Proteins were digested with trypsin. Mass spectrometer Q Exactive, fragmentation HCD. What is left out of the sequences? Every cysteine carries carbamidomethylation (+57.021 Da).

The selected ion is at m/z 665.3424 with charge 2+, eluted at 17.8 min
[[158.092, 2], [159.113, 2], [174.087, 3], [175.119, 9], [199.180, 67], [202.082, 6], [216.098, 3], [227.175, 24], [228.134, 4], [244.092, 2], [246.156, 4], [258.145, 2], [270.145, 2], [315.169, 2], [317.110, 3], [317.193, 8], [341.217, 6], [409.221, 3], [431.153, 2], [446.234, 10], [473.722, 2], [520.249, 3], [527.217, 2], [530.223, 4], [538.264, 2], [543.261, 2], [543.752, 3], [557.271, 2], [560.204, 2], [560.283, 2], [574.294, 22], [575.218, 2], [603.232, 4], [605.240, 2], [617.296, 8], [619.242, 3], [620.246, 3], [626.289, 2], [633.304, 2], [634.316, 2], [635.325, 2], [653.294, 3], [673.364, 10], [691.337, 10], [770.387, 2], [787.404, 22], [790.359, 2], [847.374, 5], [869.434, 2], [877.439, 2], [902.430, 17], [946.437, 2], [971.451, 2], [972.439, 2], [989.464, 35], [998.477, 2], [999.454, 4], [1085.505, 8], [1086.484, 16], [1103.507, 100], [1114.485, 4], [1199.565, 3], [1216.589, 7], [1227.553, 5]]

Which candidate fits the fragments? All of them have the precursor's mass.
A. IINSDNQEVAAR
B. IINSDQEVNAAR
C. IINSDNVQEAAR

C; IINSDNVQEAAR. Matched b and y ions per candidate: 11 for A, 10 for B and 13 for C.

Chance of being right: 0.99
Peaks accounted for: 158.092: y1-NH3, 174.087: internal NS-CO, 175.119: y1, 199.180: a2, 202.082: internal NS, 227.175: b2, 228.134: internal IN, 246.156: y2, 317.110: internal NSD, 317.193: y3, 341.217: b3, 431.153: internal NSDN, 446.234: y4, 557.271: y5-NH3, 574.294: y5, 673.364: y6, 787.404: y7, 902.430: y8, 971.451: y9-H2O, 972.439: y9-NH3, 989.464: y9, 1085.505: y10-H2O, 1086.484: y10-NH3, 1103.507: y10, 1199.565: y11-NH3, 1216.589: y11